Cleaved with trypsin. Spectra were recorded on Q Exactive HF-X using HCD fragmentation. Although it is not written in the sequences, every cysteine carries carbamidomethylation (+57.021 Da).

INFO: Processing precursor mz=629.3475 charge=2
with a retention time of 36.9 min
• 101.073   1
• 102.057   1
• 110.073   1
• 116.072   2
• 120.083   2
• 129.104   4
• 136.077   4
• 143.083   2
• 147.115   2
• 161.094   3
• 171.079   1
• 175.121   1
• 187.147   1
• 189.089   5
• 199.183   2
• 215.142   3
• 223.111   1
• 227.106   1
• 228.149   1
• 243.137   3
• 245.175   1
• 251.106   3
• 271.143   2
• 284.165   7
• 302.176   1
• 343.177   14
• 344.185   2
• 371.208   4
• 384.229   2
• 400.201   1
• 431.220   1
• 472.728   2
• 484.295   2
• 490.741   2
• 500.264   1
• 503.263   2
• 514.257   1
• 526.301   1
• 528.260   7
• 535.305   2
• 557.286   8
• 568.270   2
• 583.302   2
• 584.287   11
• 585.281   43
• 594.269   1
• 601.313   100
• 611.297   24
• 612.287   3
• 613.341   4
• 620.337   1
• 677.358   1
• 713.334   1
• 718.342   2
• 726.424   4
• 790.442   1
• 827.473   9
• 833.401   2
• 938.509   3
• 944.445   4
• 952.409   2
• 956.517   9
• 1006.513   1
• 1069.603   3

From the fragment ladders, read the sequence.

The precursor, m/z 629.3475 with charge state 2+, has neutral mass 1256.680 Da.

y ladder (C-terminus first), start = water + proton (19.018):
y1 147.115: +128.097 = K
y3 371.208: +224.093 = tentatively H + S, order unknown
y4 484.295: +113.087 = L/I
y5 613.341: +129.046 = E
y6 726.424: +113.083 = L/I
y7 827.473: +101.049 = T
y8 956.517: +129.044 = E
y9 1069.603: +113.086 = L/I
Last y -> MH+ (whole peptide): 188.08 = tentatively S + T, order unknown

The b series is read from the N-terminus and starts from a proton (1.007):
b2 189.089: +188.082 = tentatively G + M, or S + T, order unknown
b3 302.176: +113.087 = L/I
b4 431.220: +129.044 = E

That gives {188.082}LETLEL{224.093}K; these steps do not settle the rest. L stands for leucine or isoleucine, which have the same mass.

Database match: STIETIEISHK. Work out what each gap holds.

188.082: ST, 188.080 by calculation
224.093: SH, 224.091 by calculation
Whole peptide: calculated 1256.661 Da, measured 1256.680.

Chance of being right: 99%
Interpreted peaks: 956.517: y8; 827.473: y7; 284.165: b3-H2O; 189.089: b2; 129.104: y1-H2O; 613.341: y5; 371.208: y3; 726.424: y6; 161.094: a2; 1069.603: y9; 938.509: y8-H2O; 484.295: y4; 535.305: y9++; 147.115: y1; 620.337: p-H2O++; 171.079: b2-H2O; 110.073: immonium H; 514.257: b5-H2O; 102.057: immonium E; 431.220: b4; 302.176: b3; 526.301: y9-H2O++
Further peaks fit a co-eluting peptide: FHEVAETQPELDDEAR/3 at m/z 629.30, with 175.121: y1; 584.287: b5; 713.334: b6; 718.342: y6; 944.445: y8